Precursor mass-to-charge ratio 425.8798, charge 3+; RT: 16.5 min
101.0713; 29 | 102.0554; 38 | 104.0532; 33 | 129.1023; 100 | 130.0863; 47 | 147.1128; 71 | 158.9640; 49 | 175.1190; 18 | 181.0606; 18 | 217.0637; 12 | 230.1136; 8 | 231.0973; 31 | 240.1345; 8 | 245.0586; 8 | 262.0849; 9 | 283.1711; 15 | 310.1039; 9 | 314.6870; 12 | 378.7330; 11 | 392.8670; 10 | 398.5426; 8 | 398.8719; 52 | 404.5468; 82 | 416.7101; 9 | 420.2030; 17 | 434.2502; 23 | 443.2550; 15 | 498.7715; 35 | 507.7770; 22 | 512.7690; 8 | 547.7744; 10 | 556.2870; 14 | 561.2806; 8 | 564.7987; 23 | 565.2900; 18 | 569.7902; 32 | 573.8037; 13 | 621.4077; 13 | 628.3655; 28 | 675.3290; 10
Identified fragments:
| m/z | ion |
|---|---|
| 147.1128 | y1 |
| 628.3655 | y5 |
| 314.6870 | y5(2+) |
| 378.7330 | y6(2+) |
| 443.2550 | y7(2+) |
| 507.7770 | y8(2+) |
| 564.7987 | y9(2+) |
| 262.0849 | b2 |
| 129.1023 | y1-H2O |
| 130.0863 | y1-NH3 |
| 434.2502 | y7-H2O(2+) |
| 498.7715 | y8-H2O(2+) |
| 556.2870 | y9-NH3(2+) |
| 245.0586 | b2-NH3 |
| 404.5468 | p-CH4SO(3+) |
| 420.2030 | p-NH3(3+) |
| 102.0554 | E immonium |
| 104.0532 | M immonium |
Peptide: M[Oxidation]NEEKE[Dehydrated]ELKK
Match probability: 0.45
Not ruled out: M[Oxidation]NEEKEE[Dehydrated]LKK (prob. 0.45)
These differ only in where the modification sits.
Protein: TNFAIP3-interacting protein 1 (TNIP1, Q15025) | Location: 483-492

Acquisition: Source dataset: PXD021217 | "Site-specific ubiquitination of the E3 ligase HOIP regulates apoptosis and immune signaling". Source organism: Homo sapiens. Protein digestion was performed with trypsin. These are HCD spectra acquired on Q Exactive.